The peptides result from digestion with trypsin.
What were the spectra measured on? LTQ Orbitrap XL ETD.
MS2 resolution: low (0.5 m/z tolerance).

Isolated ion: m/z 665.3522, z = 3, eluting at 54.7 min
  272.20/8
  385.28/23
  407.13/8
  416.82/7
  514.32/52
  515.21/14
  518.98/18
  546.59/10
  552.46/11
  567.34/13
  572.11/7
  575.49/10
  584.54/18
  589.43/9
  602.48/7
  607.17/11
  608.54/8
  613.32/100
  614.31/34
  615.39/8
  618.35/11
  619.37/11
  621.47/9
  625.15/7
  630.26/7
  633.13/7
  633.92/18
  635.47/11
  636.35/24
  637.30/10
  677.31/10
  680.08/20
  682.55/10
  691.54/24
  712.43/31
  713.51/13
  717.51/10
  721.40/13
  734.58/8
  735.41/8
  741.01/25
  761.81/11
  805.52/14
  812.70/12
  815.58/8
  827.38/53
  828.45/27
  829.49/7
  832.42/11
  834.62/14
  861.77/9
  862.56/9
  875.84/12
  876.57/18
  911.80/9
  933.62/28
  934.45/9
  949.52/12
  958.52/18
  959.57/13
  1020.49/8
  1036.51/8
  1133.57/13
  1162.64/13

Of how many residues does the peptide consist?
The peptide is 17 residues long.

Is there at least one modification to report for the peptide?
No modification to report.

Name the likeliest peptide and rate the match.
KDTKYPVGFMDVVEIPR (confidence 99%)

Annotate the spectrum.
{"y2": 272.20, "y3": 385.28, "b7^2": 416.82, "y4": 514.32, "y4 iso1": 515.21, "b9^2": 518.98, "b10^2 or y15^3": 584.54, "y5": 613.32, "y5 iso1": 614.31, "b5-18": 618.35, "b5": 636.35, "b5 iso1": 637.30, "y12^2": 680.08, "b12-18^2": 682.55, "b12^2": 691.54, "y6": 712.43, "y6 iso1": 713.51, "b13^2": 741.01, "b14^2": 805.52, "b7-17": 815.58, "y7": 827.38, "y7 iso1": 828.45, "b7": 832.42, "y15^2": 875.84, "y16^2": 933.62, "y8": 958.52, "y8 iso1": 959.57, "b9": 1036.51, "y10": 1162.64}